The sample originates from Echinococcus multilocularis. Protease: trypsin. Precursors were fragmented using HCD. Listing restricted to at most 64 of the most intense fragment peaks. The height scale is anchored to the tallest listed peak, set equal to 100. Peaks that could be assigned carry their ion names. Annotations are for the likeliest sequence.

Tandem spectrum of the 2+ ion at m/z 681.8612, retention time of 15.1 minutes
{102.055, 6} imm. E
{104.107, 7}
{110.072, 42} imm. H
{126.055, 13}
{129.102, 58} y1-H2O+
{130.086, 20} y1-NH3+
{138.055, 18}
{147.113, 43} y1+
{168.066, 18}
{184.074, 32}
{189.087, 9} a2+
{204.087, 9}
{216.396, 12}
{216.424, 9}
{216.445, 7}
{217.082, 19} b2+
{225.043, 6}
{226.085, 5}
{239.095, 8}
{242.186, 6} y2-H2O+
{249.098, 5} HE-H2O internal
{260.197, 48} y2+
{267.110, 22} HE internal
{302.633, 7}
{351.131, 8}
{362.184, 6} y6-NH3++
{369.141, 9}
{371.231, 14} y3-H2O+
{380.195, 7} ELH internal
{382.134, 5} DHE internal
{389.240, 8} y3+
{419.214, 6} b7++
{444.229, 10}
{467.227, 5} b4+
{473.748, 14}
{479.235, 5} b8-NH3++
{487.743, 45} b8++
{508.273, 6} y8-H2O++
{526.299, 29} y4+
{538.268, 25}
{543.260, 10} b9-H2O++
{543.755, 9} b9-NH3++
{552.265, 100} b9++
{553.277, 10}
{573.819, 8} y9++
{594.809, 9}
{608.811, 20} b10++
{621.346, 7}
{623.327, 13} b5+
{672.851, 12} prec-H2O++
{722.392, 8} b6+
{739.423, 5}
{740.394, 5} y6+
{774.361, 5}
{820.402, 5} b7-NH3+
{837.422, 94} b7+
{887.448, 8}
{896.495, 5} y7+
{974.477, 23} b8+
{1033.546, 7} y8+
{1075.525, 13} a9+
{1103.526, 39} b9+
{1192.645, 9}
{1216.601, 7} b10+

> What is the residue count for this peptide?
Residue count: 11.

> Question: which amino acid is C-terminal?
Residue: lysine (K).

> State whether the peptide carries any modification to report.
No.

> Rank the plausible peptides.
1) SELHRVDHEIK 99%

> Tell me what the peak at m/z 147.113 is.
m/z 147.113 is due to y1+, that is, the last residue (K), charge 1+.

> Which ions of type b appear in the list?
b2, b4, b5, b6, b7, b8, b9 and b10.

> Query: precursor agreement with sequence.
By calculation the m/z is 681.8599, which means an error of +2.0 ppm.

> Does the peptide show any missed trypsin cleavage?
Number missed: 1, directly after R5.